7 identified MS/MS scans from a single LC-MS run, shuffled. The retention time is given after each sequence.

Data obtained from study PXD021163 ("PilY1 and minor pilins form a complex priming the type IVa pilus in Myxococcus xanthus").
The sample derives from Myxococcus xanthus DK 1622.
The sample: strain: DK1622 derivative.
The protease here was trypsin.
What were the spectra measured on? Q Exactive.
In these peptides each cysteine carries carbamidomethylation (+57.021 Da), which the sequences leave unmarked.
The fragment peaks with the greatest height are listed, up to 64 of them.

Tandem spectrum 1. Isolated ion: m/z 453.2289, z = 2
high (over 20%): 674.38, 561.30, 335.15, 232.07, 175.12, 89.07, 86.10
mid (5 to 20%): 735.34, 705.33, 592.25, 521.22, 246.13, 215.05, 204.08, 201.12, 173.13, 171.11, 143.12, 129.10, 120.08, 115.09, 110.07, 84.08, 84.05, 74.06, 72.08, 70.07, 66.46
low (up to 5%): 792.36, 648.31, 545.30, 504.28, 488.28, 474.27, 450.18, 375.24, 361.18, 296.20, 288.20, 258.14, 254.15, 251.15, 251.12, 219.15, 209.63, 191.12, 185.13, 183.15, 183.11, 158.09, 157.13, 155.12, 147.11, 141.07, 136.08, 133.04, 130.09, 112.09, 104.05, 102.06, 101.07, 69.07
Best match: ACIGESLR
Confidence in the match: high, 99%
Assignments: 84.05 -> imm. E-H2O; 86.10 -> imm. L/I; 102.06 -> imm. E; 112.09 -> imm. R-NH3; 133.04 -> imm. C(cam); 158.09 -> y1-NH3; 175.12 -> y1; 204.08 -> a2; 232.07 -> b2; 288.20 -> y2; 375.24 -> y3; 504.28 -> y4; 561.30 -> y5; 674.38 -> y6
Recorded at 23.7 min

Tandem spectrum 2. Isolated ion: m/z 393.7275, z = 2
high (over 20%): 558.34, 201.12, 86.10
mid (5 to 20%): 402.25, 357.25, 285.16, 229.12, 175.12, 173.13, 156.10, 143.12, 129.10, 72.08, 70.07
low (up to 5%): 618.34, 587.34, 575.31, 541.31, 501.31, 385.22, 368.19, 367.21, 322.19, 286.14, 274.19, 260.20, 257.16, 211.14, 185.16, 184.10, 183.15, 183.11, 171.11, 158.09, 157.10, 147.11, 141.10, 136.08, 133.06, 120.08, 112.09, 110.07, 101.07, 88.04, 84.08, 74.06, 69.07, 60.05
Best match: DIGVQVR
Confidence in the match: high, 99%
Assignments: 72.08 -> imm. V; 86.10 -> imm. L/I; 88.04 -> a1; 101.07 -> imm. Q; 112.09 -> imm. R-NH3; 129.10 -> internal-GV-CO; 143.12 -> internal-IG-CO; 157.10 -> internal-GV; 158.09 -> y1-NH3; 171.11 -> internal-IG; 175.12 -> y1; 201.12 -> a2; 229.12 -> b2; 257.16 -> y2-NH3; 274.19 -> y2; 285.16 -> internal-GVQ; 286.14 -> b3; 402.25 -> y3; 501.31 -> y4; 541.31 -> y5-NH3; 558.34 -> y5
Recorded at 26.7 min

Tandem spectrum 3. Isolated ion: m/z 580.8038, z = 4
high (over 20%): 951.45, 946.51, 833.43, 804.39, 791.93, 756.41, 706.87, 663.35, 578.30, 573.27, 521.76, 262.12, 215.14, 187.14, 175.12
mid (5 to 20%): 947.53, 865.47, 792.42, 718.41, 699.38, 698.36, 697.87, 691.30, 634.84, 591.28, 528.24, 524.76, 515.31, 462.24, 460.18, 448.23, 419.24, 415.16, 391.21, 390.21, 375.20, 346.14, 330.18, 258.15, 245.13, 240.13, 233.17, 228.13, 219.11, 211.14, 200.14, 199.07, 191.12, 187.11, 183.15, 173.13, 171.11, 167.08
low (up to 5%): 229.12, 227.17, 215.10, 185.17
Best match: ESFNLFAVSGILFNHESPRR
Confidence in the match: high, 99%
Assignments: 171.11 -> internal-AV; 175.12 -> y1; 187.11 -> internal-VS; 191.12 -> internal-FA-CO; 199.07 -> b2-H2O; 200.14 -> internal-NL-CO; 219.11 -> internal-FA; 227.17 -> internal-IL; 228.13 -> internal-NL; 240.13 -> internal-AVS-H2O; 258.15 -> internal-AVS; 262.12 -> internal-FN; 346.14 -> b3-H2O; 375.20 -> internal-FNL; 391.21 -> y6^2; 448.23 -> y7^2; 460.18 -> b4-H2O; 515.31 -> y4; 521.76 -> y8^2; 573.27 -> b5-H2O; 578.30 -> y9^2; 591.28 -> b5; 634.84 -> y10^2; 663.35 -> y11^2; 697.87 -> y12-H2O^2; 698.36 -> y12-NH3^2; 706.87 -> y12^2; 756.41 -> y13^2; 791.93 -> y14^2; 865.47 -> y15^2
Recorded at 101.4 min

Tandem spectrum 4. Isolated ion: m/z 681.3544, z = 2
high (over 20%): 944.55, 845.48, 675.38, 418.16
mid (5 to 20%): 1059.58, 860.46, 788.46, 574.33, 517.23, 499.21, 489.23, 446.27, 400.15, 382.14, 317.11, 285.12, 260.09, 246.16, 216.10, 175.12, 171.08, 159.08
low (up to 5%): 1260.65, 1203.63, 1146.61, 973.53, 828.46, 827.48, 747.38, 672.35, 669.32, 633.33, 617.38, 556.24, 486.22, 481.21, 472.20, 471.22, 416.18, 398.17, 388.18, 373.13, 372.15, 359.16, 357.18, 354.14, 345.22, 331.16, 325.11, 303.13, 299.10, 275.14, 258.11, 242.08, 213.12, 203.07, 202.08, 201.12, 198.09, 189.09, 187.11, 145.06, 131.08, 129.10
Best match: TGGSDVGLTQTVAR
Confidence in the match: high, 99%
Assignments: 131.08 -> a2; 145.06 -> internal-GS; 159.08 -> b2; 175.12 -> y1; 198.09 -> b3-H2O; 201.12 -> internal-TV; 202.08 -> internal-GGS; 203.07 -> internal-SD; 216.10 -> b3; 242.08 -> internal-GSD-H2O; 246.16 -> y2; 260.09 -> internal-GSD; 275.14 -> a4; 285.12 -> b4-H2O; 303.13 -> b4; 317.11 -> internal-GGSD; 331.16 -> internal-TQT; 345.22 -> y3; 359.16 -> internal-GSDV; 400.15 -> b5-H2O; 418.16 -> b5; 446.27 -> y4; 489.23 -> a6; 499.21 -> b6-H2O; 517.23 -> b6; 556.24 -> b7-H2O; 574.33 -> y5; 669.32 -> b8-H2O; 672.35 -> prec-H2O^2; 675.38 -> y6; 788.46 -> y7; 827.48 -> y8-H2O; 828.46 -> y8-NH3; 845.48 -> y8; 944.55 -> y9; 1059.58 -> y10; 1146.61 -> y11; 1203.63 -> y12; 1260.65 -> y13
Recorded at 30.9 min

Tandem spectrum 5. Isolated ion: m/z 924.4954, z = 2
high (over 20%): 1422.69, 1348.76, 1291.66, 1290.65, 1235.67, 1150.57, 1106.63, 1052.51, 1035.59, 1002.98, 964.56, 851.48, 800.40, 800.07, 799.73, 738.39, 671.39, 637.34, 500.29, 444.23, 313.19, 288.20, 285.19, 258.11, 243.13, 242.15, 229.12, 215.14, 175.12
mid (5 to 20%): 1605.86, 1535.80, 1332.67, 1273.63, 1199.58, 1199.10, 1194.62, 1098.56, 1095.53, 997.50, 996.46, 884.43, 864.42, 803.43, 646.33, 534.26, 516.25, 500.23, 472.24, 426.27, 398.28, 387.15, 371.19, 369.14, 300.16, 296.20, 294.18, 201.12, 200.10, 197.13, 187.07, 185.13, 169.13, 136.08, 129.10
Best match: IEAGEIEAALLTHPDIR
Confidence in the match: high, 98%
Assignments: 175.12 -> y1; 215.14 -> a2; 243.13 -> b2; 258.11 -> internal-EAG; 288.20 -> y2; 300.16 -> internal-GEI; 371.19 -> b4; 387.15 -> internal-EAGE; 637.34 -> y5; 738.39 -> y6; 803.43 -> y15^2; 851.48 -> y7; 884.43 -> b9; 964.56 -> y8; 1035.59 -> y9; 1106.63 -> y10; 1235.67 -> y11; 1348.76 -> y12; 1605.86 -> y15
Recorded at 81.0 min

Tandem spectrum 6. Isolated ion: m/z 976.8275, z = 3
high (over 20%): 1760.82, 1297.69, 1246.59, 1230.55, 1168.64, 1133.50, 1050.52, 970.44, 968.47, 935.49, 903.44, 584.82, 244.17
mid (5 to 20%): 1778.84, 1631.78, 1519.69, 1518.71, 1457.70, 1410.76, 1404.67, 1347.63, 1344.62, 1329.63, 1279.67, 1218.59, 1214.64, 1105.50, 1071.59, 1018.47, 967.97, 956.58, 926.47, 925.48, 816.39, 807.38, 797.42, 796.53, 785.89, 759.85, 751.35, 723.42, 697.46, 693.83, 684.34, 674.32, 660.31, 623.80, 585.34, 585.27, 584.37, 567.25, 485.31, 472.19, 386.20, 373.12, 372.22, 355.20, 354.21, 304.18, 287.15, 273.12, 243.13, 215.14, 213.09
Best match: FRPGSDFYYLTGNLEPDCVLVLQPK
Confidence in the match: high, 99%
Assignments: 213.09 -> internal-PD; 215.14 -> internal-LT; 243.13 -> internal-LE; 244.17 -> y2; 273.12 -> internal-TGN; 287.15 -> b2-NH3; 304.18 -> b2; 354.21 -> y3-H2O; 355.20 -> y3-NH3; 372.22 -> y3; 373.12 -> internal-PDC; 386.20 -> internal-LTGN; 472.19 -> internal-PDCV; 485.31 -> y4; 567.25 -> b9^2; 584.37 -> y5; 584.82 -> y10^2; 585.27 -> internal-PDCVL; 623.80 -> b10^2; 660.31 -> b6; 674.32 -> b11^2; 684.34 -> internal-PDCVLV; 693.83 -> b12-H2O^2; 697.46 -> y6; 751.35 -> b13-NH3^2; 759.85 -> b13^2; 796.53 -> y7; 807.38 -> b7; 816.39 -> b14^2; 970.44 -> b8; 1071.59 -> y9; 1133.50 -> b9; 1168.64 -> y10; 1218.59 -> a10; 1246.59 -> b10; 1279.67 -> y11-H2O; 1297.69 -> y11; 1329.63 -> b11-H2O; 1347.63 -> b11; 1404.67 -> b12; 1410.76 -> y12; 1518.71 -> b13; 1631.78 -> b14; 1760.82 -> b15
Recorded at 97.7 min

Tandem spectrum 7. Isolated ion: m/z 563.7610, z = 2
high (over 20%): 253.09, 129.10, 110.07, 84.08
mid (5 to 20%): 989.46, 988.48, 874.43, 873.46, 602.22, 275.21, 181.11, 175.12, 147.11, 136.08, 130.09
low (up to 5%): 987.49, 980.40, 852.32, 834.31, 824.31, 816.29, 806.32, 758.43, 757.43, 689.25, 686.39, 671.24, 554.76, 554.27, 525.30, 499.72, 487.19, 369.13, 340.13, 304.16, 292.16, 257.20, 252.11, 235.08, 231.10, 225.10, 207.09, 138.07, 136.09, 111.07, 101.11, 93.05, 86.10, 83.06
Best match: HDSFDSYKK
Confidence in the match: high, 99%
Assignments: 84.08 -> imm. K-NH3; 101.11 -> imm. K; 110.07 -> imm. H; 129.10 -> y1-H2O; 130.09 -> y1-NH3; 136.08 -> imm. Y; 147.11 -> y1; 225.10 -> a2; 235.08 -> b2-H2O; 253.09 -> b2; 257.20 -> y2-H2O; 275.21 -> y2; 292.16 -> internal-YK; 340.13 -> b3; 487.19 -> b4; 525.30 -> y4; 554.76 -> prec-H2O^2; 602.22 -> b5; 671.24 -> b6-H2O; 689.25 -> b6; 834.31 -> b7-H2O; 852.32 -> b7; 874.43 -> y7; 980.40 -> b8; 989.46 -> y8
Recorded at 9.5 min